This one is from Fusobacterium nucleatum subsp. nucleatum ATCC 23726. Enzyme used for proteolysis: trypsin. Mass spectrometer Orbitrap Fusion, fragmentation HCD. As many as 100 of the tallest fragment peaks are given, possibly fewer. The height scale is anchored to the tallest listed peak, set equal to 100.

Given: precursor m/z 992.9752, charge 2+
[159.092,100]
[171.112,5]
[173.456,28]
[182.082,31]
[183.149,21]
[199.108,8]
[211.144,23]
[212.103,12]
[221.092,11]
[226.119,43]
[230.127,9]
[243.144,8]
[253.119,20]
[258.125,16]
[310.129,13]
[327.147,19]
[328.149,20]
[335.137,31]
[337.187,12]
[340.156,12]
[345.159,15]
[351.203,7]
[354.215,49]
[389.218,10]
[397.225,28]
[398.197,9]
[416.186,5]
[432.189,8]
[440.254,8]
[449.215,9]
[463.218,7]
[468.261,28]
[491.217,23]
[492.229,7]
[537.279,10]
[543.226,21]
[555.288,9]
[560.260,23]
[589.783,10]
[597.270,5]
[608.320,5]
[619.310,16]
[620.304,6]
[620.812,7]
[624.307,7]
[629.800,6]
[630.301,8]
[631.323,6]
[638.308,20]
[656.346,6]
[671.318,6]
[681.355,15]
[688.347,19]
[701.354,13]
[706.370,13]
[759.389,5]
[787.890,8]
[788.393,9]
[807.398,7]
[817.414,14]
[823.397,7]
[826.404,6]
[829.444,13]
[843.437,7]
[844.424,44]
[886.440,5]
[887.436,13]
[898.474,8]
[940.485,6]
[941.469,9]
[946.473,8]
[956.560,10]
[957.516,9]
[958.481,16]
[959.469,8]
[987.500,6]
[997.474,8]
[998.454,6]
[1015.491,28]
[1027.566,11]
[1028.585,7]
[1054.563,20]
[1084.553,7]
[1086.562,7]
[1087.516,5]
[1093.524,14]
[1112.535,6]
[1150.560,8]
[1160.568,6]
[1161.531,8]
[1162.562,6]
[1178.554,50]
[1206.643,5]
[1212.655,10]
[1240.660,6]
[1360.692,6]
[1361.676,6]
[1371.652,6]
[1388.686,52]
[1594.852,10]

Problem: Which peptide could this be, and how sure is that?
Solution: YGNPQKPTEYPLWASAY
Confidence in the match: secure

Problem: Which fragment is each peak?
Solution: 159.092 Imm-W; 182.082 y1; 221.092 b2; 253.119 y2; 327.147 int(WAS-H2O); 328.149 int(PTE); 335.137 b3; 340.156 y3; 345.159 int(WAS); 354.215 int(PQK); 397.225 int(PLW); 432.189 b4; 468.261 int(NPQK); 491.217 int(PTEY); 543.226 b5-NH3; 560.260 b5; 589.783 b10^2; 597.270 y5; 629.800 b11-NH3^2; 630.301 b11-NH3^2 iso1; 638.308 b11^2; 671.318 b6-NH3; 681.355 int(PQKPTE); 688.347 b6; 701.354 int(PTEYPL); 787.890 b13^2; 788.393 b13^2 iso1; 807.398 y7; 817.414 y14-NH3^2; 823.397 b14^2; 886.440 b8; 987.500 a9; 997.474 b9-H2O; 998.454 b9-NH3; 1015.491 b9; 1150.560 a10; 1161.531 b10-NH3; 1178.554 b10; 1360.692 a12; 1371.652 b12-NH3; 1388.686 b12